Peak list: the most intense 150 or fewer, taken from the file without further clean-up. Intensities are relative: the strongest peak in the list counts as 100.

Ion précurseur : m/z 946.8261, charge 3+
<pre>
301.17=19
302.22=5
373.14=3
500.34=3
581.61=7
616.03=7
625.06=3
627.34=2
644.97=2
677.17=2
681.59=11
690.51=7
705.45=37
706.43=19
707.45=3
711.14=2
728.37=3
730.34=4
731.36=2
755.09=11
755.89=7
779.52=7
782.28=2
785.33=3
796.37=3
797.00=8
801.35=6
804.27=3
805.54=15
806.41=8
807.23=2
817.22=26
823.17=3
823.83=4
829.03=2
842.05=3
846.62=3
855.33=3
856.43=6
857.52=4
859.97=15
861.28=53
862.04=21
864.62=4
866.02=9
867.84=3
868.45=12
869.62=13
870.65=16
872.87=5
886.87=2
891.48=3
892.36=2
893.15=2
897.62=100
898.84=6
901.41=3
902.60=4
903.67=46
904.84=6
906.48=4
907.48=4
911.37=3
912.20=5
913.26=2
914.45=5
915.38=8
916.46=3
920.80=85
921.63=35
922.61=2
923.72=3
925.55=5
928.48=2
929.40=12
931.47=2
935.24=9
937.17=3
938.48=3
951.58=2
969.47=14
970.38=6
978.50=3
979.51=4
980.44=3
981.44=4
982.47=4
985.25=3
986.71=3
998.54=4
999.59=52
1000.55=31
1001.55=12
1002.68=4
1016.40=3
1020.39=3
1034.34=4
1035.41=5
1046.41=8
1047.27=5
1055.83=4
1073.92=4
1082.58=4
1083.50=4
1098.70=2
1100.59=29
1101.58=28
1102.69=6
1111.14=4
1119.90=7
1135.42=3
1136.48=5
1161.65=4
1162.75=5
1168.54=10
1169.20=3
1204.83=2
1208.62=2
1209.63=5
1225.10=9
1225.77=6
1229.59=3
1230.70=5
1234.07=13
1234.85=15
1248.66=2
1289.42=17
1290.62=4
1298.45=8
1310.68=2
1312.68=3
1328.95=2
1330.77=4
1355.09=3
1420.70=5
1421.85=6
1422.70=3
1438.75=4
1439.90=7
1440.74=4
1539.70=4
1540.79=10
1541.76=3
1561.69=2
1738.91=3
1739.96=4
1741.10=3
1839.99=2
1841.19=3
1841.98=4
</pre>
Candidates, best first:
  (tmt)-APPPLPPVYSMETETPTAEDIQLL, probable
Mods: a TMT 6/10/11-plex tag on the N-terminus | Chemical formula: C126[13C]4H205N26[15N]O41S | Theoretical neutral mass: 2837.4612 Da | Mass error: -1.6 ppm | Share of listed intensity explained: 35% | Bond coverage: 13 of 23 | From protein: Serine/threonine-protein phosphatase 2A 56 kDa regulatory subunit (Ppp2r5d, A0A8I6A6K6) | Position in protein: 593-616 | Precursor neutral mass: 2837.456 Da | Residues whose order the peaks leave open: P2-L5, P6-V8, M11-E12, E19-I21, Q22-L24
Peak labels: 301.17: b(1); 705.45: b(5); 706.43: b(5)+i; 730.34: y(6); 731.36: y(6)+i; 755.09: b(12)(2+); 801.35: y(7); 805.54: b(13)(2+); 861.28: b(14)-H2O(2+); 902.60: y(8); 920.80: b(15)(2+); 969.47: b(16)(2+); 998.54: b(8); 999.59: y(9); 1000.55: y(9)+i; 1100.59: y(10); 1161.65: b(9); 1168.54: b(20)-H2O(2+) or b(20)-NH3(2+); 1225.10: b(21)-H2O(2+) or b(21)-NH3(2+); 1229.59: y(11); 1234.07: b(21)(2+); 1248.66: b(10); 1330.77: y(12); 1738.91: b(14); 1739.96: b(14)+i; 1839.99: b(15)

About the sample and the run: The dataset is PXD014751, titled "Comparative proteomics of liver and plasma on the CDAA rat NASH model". Taxon: Rattus norvegicus. Proteins were subjected to digestion with trypsin. For these measurements the instrument was Orbitrap Fusion Lumos and fragmentation was done by CID. Fragments were measured at unit resolution, so match them within 0.5 m/z.